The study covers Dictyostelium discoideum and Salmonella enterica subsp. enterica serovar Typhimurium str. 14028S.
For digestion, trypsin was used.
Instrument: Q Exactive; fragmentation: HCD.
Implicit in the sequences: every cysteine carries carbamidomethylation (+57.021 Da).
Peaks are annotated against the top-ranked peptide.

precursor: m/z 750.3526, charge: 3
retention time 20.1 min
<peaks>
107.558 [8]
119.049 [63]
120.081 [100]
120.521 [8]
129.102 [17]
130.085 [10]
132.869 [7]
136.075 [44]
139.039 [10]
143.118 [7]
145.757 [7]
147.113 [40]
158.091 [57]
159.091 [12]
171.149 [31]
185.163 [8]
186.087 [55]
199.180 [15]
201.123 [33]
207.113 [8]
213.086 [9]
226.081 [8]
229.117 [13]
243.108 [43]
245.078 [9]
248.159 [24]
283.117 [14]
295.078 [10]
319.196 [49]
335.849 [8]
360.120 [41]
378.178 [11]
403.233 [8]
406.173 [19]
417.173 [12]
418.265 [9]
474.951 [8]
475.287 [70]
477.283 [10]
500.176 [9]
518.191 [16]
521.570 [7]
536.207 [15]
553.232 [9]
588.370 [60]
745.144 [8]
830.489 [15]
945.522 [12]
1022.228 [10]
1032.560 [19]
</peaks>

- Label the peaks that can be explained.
  147.113 (y1); 248.159 (y2); 319.196 (y3); 418.265 (y4); 475.287 (y5); 588.370 (y6); 830.489 (y8); 945.522 (y9); 1032.560 (y10); 186.087 (b2); 243.108 (b3); 406.173 (b4); 129.102 (y1-H2O); 130.085 (y1-NH3); 201.123 (y4-NH3(2+)); 226.081 (b3-NH3); 536.207 (b5-NH3); 158.091 (a2); 378.178 (a4); 213.086 (internal-PD); 245.078 (internal-DE); 360.120 (internal-PDM(ox)); 518.191 (internal-PDM(ox)AS); 120.081 (imm F); 136.075 (imm Y)

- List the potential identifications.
  NAGYFPDM(ox)ASFSDEIIGVATK 99%

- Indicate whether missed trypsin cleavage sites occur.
  Missed cleavages: none.

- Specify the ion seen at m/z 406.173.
  The m/z 406.173 peak is b4, meaning the first 4 residues (NAGY), charge 1+.

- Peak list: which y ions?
  y1, y2, y3, y4, y5, y6, y8, y9 and y10.